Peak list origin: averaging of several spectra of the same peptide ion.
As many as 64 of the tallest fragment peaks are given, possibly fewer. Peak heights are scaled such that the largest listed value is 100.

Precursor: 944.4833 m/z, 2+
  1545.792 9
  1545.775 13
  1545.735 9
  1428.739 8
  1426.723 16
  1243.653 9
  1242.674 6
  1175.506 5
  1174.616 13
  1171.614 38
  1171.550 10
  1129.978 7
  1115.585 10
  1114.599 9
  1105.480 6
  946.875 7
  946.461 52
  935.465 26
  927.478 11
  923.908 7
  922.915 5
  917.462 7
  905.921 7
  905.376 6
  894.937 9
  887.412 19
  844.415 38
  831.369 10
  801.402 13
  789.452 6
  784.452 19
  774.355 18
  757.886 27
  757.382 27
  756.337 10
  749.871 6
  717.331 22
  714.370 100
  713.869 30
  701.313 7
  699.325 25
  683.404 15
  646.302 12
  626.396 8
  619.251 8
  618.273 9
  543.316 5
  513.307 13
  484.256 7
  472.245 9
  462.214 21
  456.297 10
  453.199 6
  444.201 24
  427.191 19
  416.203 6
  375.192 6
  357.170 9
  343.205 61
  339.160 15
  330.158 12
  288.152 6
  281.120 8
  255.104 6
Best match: VTSSSPSAGGIC(cam)TGLGIAPR (0.99)
Mods: carbamidomethylation on C12; Chemical formula: C78H134N24O28S; Species: Zea mays; Order taken from the database: P6-S7, I11-C12, A18-R20
Fragment matches: {"b3": 288.152, "y3": 343.205, "b4-H2O": 357.170, "b4": 375.192, "b5-H2O": 444.201, "y4": 456.297, "b5": 462.214, "y5": 513.307, "y6": 626.396, "b7": 646.302, "y7": 683.404, "b8-H2O": 699.325, "y15 2+": 713.869, "b8": 717.331, "b9-H2O": 756.337, "y16 2+": 757.382, "y16 2+ 13C": 757.886, "b9": 774.355, "y8": 784.452, "b10": 831.369, "y18 2+": 844.415, "y19 2+": 894.937, "y9-NH3": 927.478, "p-H2O 2+": 935.465, "y11": 1114.599, "y11 13C": 1115.585, "y12": 1171.614, "y13": 1242.674, "y15": 1426.723, "b17": 1545.775}

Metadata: This one is from Zea mays. The technique used to fragment the peptides was CID.